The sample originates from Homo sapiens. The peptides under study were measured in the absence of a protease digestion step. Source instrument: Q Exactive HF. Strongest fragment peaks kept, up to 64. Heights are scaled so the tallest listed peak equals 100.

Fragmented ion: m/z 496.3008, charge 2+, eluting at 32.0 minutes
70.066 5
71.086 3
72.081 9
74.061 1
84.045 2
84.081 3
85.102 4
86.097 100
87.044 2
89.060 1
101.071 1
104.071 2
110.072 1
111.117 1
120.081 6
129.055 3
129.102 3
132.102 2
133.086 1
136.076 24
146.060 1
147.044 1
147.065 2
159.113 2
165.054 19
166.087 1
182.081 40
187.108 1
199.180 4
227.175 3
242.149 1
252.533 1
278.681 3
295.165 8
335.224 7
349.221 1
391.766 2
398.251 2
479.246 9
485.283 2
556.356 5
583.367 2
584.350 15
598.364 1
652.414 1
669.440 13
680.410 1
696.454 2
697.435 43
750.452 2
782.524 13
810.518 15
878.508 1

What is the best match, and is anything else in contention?
LQRSVLLY (0.99)

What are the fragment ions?
72.081 -> Imm-V, 84.045 -> Imm-Q-NH3, 86.097 -> Imm-L/I, 101.071 -> Imm-Q, 136.076 -> Imm-Y, 159.113 -> int. SV-CO, 182.081 -> y_1, 187.108 -> int. SV, 199.180 -> int. LL-CO, 227.175 -> int. LL, 242.149 -> b_2, 295.165 -> y_2, 349.221 -> b_6++, 398.251 -> b_3, 485.283 -> b_4, 556.356 -> a_5, 584.350 -> b_5, 669.440 -> a_6, 680.410 -> b_6-NH3, 697.435 -> b_6, 750.452 -> y_6, 782.524 -> a_7, 810.518 -> b_7, 878.508 -> y_7